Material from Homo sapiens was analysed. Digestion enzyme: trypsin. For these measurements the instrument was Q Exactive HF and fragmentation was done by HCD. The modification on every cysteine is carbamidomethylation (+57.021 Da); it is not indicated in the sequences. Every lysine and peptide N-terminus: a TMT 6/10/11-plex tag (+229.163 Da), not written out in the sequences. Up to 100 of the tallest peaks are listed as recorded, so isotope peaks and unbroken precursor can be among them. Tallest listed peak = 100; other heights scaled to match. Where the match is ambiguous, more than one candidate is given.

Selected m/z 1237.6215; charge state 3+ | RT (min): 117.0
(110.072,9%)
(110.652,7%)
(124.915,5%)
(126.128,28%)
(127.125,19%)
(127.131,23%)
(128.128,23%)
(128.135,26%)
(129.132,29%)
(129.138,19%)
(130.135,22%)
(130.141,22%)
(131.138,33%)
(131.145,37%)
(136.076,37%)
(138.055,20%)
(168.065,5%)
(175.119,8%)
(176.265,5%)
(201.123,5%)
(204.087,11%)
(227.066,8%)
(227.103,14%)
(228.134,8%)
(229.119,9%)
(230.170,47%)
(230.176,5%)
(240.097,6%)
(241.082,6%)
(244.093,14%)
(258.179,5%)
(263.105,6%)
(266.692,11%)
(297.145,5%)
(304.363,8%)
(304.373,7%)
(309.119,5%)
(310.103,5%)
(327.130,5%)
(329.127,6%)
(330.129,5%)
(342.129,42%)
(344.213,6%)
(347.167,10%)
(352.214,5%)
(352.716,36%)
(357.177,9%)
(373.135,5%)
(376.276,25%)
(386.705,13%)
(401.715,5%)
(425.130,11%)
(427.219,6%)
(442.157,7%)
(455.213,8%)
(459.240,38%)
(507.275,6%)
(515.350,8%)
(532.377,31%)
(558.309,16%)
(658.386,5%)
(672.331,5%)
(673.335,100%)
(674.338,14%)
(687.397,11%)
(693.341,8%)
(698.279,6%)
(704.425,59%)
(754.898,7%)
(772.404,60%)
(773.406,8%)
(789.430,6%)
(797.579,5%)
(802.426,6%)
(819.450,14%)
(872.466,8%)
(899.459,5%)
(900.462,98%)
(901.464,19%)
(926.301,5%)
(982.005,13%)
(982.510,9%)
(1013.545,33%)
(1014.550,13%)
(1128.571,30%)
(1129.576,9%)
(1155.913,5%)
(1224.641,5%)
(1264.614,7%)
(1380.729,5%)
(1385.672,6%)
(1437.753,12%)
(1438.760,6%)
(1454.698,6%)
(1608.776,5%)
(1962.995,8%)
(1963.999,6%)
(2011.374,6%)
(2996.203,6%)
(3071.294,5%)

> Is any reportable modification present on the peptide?
Yes. Reportable: deamidation on N25.

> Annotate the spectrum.
126.128 → reporter ion
127.125 → reporter ion
127.131 → reporter ion
128.128 → reporter ion
128.135 → reporter ion
129.132 → reporter ion
129.138 → reporter ion
130.135 → reporter ion
130.141 → reporter ion
131.138 → reporter ion
131.145 → reporter ion
136.076 → imm Y
201.123 → int ID-CO
227.103 → int PE
228.134 → int VQ
229.119 → int ID
230.170 → cleaved tag
244.093 → int DQ
258.179 → y2-NH3 2+
266.692 → y2 2+
330.129 → int DVD
342.129 → int PED
344.213 → b1
352.716 → y4 2+
357.177 → int QID
373.135 → int DQE
376.276 → y1
401.715 → y5-NH3 2+
455.213 → int LPED
459.240 → b2
515.350 → y2-NH3
532.377 → y2
558.309 → b3
673.335 → b4
674.338 → b4 iso1
687.397 → y4-NH3
704.425 → y4
754.898 → y12 2+
772.404 → b5
773.406 → b5 iso1
802.426 → y5-NH3
819.450 → y5
872.466 → a6
900.462 → b6
901.464 → b6 iso1
982.005 → y16 2+
982.510 → y16 2+ iso1
1013.545 → b7
1014.550 → b7 iso1
1128.571 → b8
1129.576 → b8 iso1
1224.641 → y8
1380.729 → y10
1385.672 → b10
1437.753 → y11
1438.760 → y11 iso1
1454.698 → b11-H2O
1962.995 → y16
1963.999 → y16 iso1

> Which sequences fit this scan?
NDVDVQIDQESYLPEDIAGGVEIYN[Deamidated]GDRK
Estimated confidence: 99%

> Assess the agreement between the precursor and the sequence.
The computed m/z is 1237.6194; the error is therefore +1.7 ppm.

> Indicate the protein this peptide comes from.
V-type proton ATPase subunit E 1 (ATP6V1E1, P36543), residues 161 to 189.

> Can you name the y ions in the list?
y1, y2, y4, y5, y8, y10, y11, y12 and y16.